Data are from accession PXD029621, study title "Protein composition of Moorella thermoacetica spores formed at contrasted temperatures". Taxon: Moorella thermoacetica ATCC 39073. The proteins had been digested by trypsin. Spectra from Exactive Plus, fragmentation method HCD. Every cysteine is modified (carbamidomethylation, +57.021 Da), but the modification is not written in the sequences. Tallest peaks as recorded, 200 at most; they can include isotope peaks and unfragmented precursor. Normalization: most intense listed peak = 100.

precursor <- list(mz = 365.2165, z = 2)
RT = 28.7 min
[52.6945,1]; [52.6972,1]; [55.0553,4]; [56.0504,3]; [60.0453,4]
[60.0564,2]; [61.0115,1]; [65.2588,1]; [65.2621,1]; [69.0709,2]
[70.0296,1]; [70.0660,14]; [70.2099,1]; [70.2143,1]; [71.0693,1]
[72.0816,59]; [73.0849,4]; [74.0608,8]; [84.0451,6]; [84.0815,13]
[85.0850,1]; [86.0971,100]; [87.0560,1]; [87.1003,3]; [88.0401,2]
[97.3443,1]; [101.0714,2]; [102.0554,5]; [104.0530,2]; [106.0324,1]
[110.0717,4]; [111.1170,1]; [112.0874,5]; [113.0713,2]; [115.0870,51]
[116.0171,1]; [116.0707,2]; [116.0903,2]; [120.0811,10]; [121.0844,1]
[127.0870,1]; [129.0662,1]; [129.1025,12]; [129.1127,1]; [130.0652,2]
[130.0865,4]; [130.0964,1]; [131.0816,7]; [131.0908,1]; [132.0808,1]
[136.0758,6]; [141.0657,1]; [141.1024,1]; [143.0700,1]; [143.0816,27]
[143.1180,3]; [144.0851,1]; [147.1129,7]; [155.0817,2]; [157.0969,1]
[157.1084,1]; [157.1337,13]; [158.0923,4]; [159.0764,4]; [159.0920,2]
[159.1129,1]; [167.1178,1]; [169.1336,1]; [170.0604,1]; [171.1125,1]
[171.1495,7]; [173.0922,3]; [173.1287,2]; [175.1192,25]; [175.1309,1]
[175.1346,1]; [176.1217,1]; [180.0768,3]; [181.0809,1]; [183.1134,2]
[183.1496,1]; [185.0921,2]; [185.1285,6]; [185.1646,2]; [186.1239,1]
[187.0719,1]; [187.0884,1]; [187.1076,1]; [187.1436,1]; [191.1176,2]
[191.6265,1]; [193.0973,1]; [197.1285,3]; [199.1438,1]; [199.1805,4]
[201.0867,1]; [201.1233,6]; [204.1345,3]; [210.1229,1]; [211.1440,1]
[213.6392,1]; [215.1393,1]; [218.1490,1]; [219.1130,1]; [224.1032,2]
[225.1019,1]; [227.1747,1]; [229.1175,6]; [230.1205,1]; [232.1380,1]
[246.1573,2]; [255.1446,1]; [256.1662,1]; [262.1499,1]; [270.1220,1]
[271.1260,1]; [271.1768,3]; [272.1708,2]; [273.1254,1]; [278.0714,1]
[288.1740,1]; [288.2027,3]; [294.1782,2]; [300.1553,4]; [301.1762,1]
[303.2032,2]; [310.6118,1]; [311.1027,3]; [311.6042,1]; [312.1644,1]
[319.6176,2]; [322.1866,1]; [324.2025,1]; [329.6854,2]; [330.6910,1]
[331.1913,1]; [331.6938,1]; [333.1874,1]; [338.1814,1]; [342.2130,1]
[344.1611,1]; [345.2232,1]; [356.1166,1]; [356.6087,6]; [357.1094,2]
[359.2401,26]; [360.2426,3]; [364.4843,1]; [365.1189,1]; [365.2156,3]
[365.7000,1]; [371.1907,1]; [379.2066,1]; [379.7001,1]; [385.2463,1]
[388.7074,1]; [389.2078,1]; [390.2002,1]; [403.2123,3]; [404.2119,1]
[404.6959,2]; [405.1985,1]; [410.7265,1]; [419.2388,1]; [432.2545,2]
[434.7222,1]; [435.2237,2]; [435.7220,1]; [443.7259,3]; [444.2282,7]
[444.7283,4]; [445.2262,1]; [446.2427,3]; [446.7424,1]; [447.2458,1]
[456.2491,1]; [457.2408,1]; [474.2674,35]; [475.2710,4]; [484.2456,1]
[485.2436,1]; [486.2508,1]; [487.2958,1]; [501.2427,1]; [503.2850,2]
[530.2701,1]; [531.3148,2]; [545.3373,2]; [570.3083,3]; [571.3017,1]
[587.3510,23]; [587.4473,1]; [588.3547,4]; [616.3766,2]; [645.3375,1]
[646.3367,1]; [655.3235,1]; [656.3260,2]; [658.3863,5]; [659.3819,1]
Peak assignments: 86.0971 immonium L/I | 87.1003 immonium L/I M+1 | 88.0401 immonium D | 112.0874 immonium R-NH3 | 115.0870 a2 | 116.0903 a2 M+1 | 129.1127 immonium R | 143.0816 b2 | 144.0851 b2 M+1 | 157.1084 y1-H2O | 157.1337 int(AL-CO) | 158.0923 y1-NH3 | 159.0764 int(DA-CO) | 175.1192 y1 | 176.1217 y1 M+1 | 185.1285 int(AL) | 187.0719 int(DA) | 201.1233 int(LD-CO) | 229.1175 int(LD) | 230.1205 int(LD) M+1 | 256.1662 b3 | 271.1768 y2-NH3 | 288.2027 y2 | 294.1782 y5^2 | 300.1553 int(ALD) | 342.2130 y3-NH3 | 359.2401 y3 | 360.2426 y3 M+1 | 365.2156 parent^2 | 371.1907 b4 | 457.2408 y4-NH3 | 474.2674 y4 | 475.2710 y4 M+1 | 587.3510 y5 | 588.3547 y5 M+1 | 658.3863 y6
Candidates:
* AALDAIR (firm)
Calculated mass: 728.4181 Da
Share of listed intensity explained: 51%
Measured neutral mass: 728.418 Da
Order not fixed by the main ion series: none